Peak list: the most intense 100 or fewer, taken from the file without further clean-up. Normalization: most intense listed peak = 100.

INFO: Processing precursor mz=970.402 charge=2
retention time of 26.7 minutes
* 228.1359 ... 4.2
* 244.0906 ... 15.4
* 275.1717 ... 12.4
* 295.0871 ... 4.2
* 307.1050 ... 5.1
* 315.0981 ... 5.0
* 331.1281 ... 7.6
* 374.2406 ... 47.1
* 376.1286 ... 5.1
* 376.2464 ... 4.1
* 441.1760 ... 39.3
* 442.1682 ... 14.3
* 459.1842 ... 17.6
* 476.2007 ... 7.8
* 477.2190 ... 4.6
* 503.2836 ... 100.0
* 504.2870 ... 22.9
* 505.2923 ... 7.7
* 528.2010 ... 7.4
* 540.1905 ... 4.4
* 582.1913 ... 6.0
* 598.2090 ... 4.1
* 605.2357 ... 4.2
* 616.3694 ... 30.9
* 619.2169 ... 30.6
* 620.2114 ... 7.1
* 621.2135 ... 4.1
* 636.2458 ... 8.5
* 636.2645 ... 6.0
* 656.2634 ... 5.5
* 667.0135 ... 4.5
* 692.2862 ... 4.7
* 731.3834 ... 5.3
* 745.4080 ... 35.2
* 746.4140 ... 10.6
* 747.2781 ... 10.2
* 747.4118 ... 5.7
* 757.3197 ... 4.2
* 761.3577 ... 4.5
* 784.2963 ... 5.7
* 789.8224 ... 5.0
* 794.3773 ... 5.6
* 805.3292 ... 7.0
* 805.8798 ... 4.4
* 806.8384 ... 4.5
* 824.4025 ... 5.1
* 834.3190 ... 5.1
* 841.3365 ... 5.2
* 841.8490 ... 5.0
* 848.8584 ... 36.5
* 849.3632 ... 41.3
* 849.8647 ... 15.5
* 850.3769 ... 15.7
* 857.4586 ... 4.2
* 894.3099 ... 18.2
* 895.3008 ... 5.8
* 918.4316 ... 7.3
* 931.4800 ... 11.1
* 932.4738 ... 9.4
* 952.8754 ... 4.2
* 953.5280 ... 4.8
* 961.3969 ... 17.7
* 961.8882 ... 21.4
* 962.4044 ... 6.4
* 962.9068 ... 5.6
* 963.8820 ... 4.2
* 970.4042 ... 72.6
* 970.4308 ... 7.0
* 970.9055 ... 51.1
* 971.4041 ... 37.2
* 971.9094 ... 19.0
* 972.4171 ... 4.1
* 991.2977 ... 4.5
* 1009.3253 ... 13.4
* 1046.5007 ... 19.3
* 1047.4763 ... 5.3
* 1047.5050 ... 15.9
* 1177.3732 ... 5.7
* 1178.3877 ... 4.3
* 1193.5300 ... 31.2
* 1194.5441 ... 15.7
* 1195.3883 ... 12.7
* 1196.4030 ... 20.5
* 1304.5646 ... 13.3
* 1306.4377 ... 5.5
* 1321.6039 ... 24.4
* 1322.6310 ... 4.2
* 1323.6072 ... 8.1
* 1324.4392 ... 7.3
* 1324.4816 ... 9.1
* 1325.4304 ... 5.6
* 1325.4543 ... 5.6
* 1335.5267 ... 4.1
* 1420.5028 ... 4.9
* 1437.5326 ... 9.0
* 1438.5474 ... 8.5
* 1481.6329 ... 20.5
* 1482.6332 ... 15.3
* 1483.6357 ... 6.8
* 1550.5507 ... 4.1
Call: (+57.02)-DASQC(+57.02)QM(+15.99)DGEEIEVQK (70%)
Observed mass: 1938.789 Da
Peak identities: 503.2836 is y4, 970.4042 is prec++, 970.9055 is prec++ iso1, 374.2406 is y3, 849.3632 is y14++ iso1, 441.1760 is b4-H2O, 971.4041 is prec++ iso2, 848.8584 is y14++, 745.4080 is y6, 1193.5300 is y10, 616.3694 is y5, 619.2169 is b5, 1321.6039 is y11, 504.2870 is y4 iso1, 1481.6329 is y12, 1046.5007 is y9, 971.9094 is prec++ iso3, 894.3099 is b7, 961.3969 is prec-H2O++, 459.1842 is b4, 1047.5050 is y9 iso1, 849.8647 is y14++ iso2, 244.0906 is b2, 1482.6332 is y12 iso1, 1009.3253 is b8, 1304.5646 is y11-NH3, 1195.3883 is b10, 275.1717 is y2, 931.4800 is y8, 746.4140 is y6 iso1, 747.2781 is b6, 1437.5326 is b12, 1438.5474 is b12 iso1, 505.2923 is y4 iso2, 331.1281 is b3, 1324.4392 is b11, 805.3292 is y13++, 1483.6357 is y12 iso2, 747.4118 is y6 iso2, 1177.3732 is b10-H2O, 1306.4377 is b11-H2O, 376.1286 is int(SQC(+57.02)), 1420.5028 is b12-NH3, 228.1359 is int(VQ)

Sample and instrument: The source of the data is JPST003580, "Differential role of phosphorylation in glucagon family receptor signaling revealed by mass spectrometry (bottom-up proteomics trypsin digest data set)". The sample originates from Homo sapiens. Sample conditions: strain: FreeStyle 293-F; material: cells; treatment: vehicle (DMSO); time: 10 min. Proteins were cut into peptides with trypsin.